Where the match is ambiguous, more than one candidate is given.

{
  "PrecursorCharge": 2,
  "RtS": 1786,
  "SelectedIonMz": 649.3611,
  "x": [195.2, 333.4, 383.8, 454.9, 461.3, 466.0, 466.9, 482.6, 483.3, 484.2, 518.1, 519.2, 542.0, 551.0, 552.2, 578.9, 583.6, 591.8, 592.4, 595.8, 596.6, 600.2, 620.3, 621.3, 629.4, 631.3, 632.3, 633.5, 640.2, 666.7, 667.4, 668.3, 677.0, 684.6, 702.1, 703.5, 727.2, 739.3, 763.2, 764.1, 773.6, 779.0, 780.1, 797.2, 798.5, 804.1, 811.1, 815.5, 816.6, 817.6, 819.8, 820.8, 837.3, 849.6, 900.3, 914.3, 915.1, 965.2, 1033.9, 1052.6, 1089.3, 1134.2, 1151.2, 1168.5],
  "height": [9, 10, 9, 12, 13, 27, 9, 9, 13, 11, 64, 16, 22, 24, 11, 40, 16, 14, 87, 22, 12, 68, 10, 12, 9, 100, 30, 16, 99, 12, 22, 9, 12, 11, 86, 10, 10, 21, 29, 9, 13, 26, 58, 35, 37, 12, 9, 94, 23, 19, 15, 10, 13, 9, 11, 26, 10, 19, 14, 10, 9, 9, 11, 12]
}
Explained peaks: 518.1 -> y5, 631.3 -> y6, 702.1 -> y7, 815.5 -> y8, 914.3 -> y9, 592.4 -> y12++, 383.8 -> b4, 780.1 -> b8, 837.3 -> b9, 965.2 -> b10, 1151.2 -> b12, 466.0 -> b5-NH3, 763.2 -> b8-NH3, 454.9 -> a5, 640.2 -> parent-H2O++, 466.9 -> b5-NH3 iso1, 519.2 -> y5 iso1, 632.3 -> y6 iso1, 764.1 -> b8-NH3 iso1, 816.6 -> y8 iso1
Interpretation: NPGDVLAIGQSVK 99%
Modified residues: none; Formula: C56H96N16O19; Calculated monoisotopic mass: 1296.7038 Da; Share of listed intensity explained: 54%; Bond coverage: 9 of 12; Source protein: SSU ribosomal protein S1P (C8U37_10772, A0A2T5ILJ9); Position in protein: 249-261; Observed mass: 1296.708 Da; Order not fixed by the main ion series: P2-D4, S11-V12

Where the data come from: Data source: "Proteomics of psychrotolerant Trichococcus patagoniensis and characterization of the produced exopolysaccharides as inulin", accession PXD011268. The material is from Trichococcus patagoniensis. The study examines cold adaptation in the psychrotolerant bacterium Trichococcus patagoniensis, which grows best at 30 °C but can grow below 0 °C and produces exopolysaccharide in the cold. Proteomes of cells grown at 0 °C and 30 °C were compared in quadruplicate cultures. Each sample was split into 4 gel slices, and the exopolysaccharide was characterised. Experimental condition: strain: DSM 18806T; material: cells; treatment: growth at 30 °C; extract: French press lysate, in-gel tryptic digest; fraction: gel slice b. Peptides were generated by digestion with trypsin. Mass spectrometer: LTQ Orbitrap. Fragmentation method: CID. Fragments were measured at unit resolution, so match them within 0.5 m/z.